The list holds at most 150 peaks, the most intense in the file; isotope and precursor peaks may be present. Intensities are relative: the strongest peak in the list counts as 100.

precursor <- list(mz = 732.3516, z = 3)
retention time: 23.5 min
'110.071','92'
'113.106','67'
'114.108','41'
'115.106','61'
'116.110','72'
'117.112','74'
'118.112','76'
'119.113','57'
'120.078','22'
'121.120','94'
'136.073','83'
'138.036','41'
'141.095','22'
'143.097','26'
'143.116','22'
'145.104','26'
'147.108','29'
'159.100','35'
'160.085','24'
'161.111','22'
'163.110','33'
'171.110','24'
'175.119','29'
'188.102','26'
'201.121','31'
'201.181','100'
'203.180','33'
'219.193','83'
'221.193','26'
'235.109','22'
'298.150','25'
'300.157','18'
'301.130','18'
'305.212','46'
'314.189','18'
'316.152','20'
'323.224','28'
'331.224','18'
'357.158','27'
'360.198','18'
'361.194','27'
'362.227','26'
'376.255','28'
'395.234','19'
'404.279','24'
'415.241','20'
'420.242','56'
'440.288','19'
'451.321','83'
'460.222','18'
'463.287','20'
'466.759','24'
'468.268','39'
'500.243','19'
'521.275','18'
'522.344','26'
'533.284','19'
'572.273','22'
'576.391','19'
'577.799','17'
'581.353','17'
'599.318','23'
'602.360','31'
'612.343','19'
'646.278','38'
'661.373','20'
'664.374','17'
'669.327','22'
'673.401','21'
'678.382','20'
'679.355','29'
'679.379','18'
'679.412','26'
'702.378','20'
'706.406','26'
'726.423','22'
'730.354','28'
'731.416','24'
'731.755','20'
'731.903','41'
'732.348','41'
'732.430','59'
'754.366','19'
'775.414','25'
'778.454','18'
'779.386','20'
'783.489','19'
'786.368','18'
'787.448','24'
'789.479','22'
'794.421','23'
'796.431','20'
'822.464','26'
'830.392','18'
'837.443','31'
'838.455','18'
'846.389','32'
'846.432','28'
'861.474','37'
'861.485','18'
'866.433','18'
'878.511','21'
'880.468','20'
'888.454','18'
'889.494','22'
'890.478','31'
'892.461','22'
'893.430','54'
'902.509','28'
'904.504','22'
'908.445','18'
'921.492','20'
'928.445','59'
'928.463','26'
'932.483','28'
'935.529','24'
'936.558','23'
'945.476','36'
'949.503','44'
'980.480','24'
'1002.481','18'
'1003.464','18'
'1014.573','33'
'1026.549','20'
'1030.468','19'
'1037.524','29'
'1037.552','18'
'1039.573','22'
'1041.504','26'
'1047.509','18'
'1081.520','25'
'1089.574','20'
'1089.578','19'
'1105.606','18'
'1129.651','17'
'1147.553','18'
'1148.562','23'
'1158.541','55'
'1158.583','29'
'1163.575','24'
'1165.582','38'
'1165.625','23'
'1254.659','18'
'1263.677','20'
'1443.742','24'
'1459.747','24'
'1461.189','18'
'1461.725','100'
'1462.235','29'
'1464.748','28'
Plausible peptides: {"(+304.21)-YMMYHQGC(+57.02)FAGGTVLR": 0.99}
Elemental formula: C90[13C]7H147N26[15N]O25S3; Error: -4.5 ppm; Share of listed intensity explained: 25%; Observed mass: 2194.033 Da
Assignments: 175.119 is y1 | 602.360 is y6 | 673.401 is y7 | 1037.524 is y10 | 1165.582 is y11 | 599.318 is b2 | 730.354 is b3 | 893.430 is b4 | 1158.541 is b6 | 1148.562 is y11-NH3 | 440.288 is a1 | 110.071 is Imm-H | 136.073 is Imm-Y | 305.212 is tag ion | 113.106 is tag reporter | 114.108 is tag reporter | 115.106 is tag reporter | 116.110 is tag reporter | 117.112 is tag reporter | 118.112 is tag reporter | 119.113 is tag reporter | 121.120 is tag reporter

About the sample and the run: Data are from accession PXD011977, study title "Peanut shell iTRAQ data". The analysed material came from Arachis hypogaea. Experimental condition: run type: fraction series; material: shell; extract: high-pH reversed-phase peptide fraction; itraq channels: mixed treatment conditions. The digest was prepared with trypsin. Instrument used: TripleTOF 5600.